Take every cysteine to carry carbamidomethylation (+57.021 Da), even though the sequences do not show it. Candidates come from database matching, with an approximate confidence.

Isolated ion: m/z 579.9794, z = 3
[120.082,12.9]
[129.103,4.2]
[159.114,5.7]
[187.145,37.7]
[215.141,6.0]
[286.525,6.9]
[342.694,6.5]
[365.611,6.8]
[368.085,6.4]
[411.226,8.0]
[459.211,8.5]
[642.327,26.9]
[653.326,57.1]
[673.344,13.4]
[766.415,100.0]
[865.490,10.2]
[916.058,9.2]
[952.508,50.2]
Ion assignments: y3 +TYK at 411.226 | y5 +NQ at 653.326 | y6 +L at 766.415 | y7 +V at 865.490 | y8 +S at 952.508 | b2 +TI at 215.141 | b4 +ED at 459.211 | b6 +TI at 673.344 | y1-H2O at 129.103 | a2 at 187.145
Ranking: {"TIEDTILSVLNQTYK": "secure, 99%"}
Mass error: -1.9 ppm
Backbone bonds with an ion: 8 of 14
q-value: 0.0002

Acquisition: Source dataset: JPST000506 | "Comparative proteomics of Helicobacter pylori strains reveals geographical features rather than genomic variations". Recorded for this sample: organism: Helicobacter pylori. Digestion protease: trypsin.